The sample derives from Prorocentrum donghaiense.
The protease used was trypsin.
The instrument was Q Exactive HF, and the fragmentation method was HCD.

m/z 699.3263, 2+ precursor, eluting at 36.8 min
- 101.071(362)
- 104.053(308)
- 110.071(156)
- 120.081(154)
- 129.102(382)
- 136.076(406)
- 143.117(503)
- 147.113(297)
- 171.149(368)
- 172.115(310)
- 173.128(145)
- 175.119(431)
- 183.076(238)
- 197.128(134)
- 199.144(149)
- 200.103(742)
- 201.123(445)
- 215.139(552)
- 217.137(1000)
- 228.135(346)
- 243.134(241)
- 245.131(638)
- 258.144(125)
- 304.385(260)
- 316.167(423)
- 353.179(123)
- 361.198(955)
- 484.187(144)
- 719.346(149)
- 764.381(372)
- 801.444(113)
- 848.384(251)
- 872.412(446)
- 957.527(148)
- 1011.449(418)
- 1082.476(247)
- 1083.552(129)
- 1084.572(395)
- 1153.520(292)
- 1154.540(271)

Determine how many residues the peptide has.
12 amino acid residues.

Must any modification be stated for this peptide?
No, none to report.

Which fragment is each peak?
{"y1": 175.119, "y2": 361.198, "y6": 719.346, "y7": 848.384, "y8": 1011.449, "y9": 1082.476, "y10": 1153.520, "b2": 245.131, "b3": 316.167, "a2": 217.137, "immonium M": 104.053, "immonium Y": 136.076}

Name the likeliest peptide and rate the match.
{"MLAAYETAADWR": "confident, 99%"}

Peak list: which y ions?
y1, y2, y6, y7, y8, y9 and y10.

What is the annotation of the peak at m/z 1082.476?
The signal at m/z 1082.476 is annotated y9: the last 9 residues (AYETAADWR), charge 1+.

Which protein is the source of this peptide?
ATPTG10-like domain-containing protein (PCOR1329_LOCUS69107, A0ABN9WNQ5, Prorocentrum cordatum), residues 22 to 33.

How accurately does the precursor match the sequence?
Theory gives m/z 699.3295; the error is then -4.6 ppm.